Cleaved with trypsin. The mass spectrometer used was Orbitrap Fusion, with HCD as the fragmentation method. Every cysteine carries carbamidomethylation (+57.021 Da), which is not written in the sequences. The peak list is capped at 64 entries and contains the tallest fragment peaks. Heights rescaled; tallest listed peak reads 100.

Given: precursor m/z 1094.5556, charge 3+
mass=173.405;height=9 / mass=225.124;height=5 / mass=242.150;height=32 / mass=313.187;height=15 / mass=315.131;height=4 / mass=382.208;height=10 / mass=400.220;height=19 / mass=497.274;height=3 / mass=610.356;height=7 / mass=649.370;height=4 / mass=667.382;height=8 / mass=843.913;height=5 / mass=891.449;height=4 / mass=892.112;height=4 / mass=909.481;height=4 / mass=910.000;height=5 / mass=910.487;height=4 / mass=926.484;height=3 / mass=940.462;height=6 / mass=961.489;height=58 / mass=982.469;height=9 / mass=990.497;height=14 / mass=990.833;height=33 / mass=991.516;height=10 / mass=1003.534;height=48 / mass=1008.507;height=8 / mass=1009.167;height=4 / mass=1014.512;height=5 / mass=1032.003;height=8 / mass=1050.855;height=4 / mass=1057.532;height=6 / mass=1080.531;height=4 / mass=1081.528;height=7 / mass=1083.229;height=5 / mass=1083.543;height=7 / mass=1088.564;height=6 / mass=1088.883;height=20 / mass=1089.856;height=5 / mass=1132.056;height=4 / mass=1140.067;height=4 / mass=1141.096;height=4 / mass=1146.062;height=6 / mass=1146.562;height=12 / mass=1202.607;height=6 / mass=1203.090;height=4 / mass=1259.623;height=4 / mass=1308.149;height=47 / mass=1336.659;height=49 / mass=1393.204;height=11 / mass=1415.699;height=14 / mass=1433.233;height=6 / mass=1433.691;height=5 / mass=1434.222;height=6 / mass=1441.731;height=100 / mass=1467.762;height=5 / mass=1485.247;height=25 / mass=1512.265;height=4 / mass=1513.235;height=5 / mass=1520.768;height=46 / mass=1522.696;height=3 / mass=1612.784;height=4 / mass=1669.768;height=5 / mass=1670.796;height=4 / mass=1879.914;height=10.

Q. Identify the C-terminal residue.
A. The residue is arginine (R).

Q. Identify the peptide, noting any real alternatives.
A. LQASPLGPNLEVVNYRDPQ(+0.98)ADPLYGVNNAR [good, 95%]

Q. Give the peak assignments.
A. 225.124 is b2-NH3, 242.150 is b2, 313.187 is b3, 382.208 is b4-H2O, 400.220 is b4, 497.274 is b5, 610.356 is b6, 649.370 is b7-H2O, 667.382 is b7, 843.913 is y15^2, 982.469 is y17^2, 990.497 is y27^3, 990.833 is y27^3 isotope, 1003.534 is y9, 1032.003 is y18^2, 1081.528 is y19^2, 1088.564 is precursor-H2O^3, 1088.883 is precursor-NH3^3, 1140.067 is b21^2, 1146.062 is y20^2, 1146.562 is y20^2 isotope, 1202.607 is y21^2, 1259.623 is y22^2, 1308.149 is y23^2, 1336.659 is y24^2, 1393.204 is y25^2, 1415.699 is y13, 1441.731 is y26^2, 1485.247 is y27^2, 1512.265 is y28-NH3^2, 1520.768 is y28^2